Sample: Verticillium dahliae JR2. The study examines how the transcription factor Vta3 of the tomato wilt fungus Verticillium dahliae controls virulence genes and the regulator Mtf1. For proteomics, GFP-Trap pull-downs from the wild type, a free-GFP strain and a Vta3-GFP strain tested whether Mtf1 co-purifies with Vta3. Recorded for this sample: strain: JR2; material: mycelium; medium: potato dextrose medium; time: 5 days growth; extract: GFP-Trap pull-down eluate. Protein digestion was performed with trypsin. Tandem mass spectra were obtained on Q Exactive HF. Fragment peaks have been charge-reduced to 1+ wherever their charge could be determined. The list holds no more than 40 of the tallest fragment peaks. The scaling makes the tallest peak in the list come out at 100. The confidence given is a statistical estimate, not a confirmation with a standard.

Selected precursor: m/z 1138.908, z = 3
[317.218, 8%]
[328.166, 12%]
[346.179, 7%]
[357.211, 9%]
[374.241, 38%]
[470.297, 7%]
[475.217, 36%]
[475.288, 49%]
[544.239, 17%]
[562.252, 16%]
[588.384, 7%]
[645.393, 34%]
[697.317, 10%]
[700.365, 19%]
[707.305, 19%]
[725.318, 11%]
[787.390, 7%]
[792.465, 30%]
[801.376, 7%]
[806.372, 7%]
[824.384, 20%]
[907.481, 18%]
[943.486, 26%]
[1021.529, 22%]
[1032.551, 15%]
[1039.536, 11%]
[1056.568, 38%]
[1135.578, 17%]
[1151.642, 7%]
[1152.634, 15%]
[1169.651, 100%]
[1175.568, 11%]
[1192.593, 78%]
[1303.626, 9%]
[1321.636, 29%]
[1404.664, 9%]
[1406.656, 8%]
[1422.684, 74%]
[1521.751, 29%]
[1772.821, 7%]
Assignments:
mz,ion
317.218,y3
374.241,y4
475.288,y5
645.393,y7
792.465,y8
907.481,y9
1021.529,y10
1135.578,y11
1192.593,y12
1321.636,y13
1422.684,y14
1521.751,y15
700.365,b6
787.390,b7
943.486,b9
1056.568,b10
1169.651,b11
357.211,y4-NH3
1175.568,y12-NH3
1303.626,y13-H2O
1404.664,y14-H2O
1039.536,b10-NH3
1151.642,b11-H2O
1152.634,b11-NH3
328.166,int(PTF-H2O)
346.179,int(PTF)
475.217,int(PTFE)
562.252,int(PTFES)
725.318,int(PTFESY)
Proposed peptide: TKQENVSGVLLPTFESYVTEGNNDFGLTGLGK
Match probability: 99%
Close rivals: nothing close
Modifications: none
Elemental formula: C151H236N38O52
Protein: V-type proton ATPase subunit D (BJF96_g8596, A0A2J8DRB0)
Protein positions: 98-129
Protein's organism: Verticillium dahliae
Measured neutral mass: 3413.702 Da
Order taken from the database: T1-V6, G8-V9, P12-Y17, G26-L27, L30-K32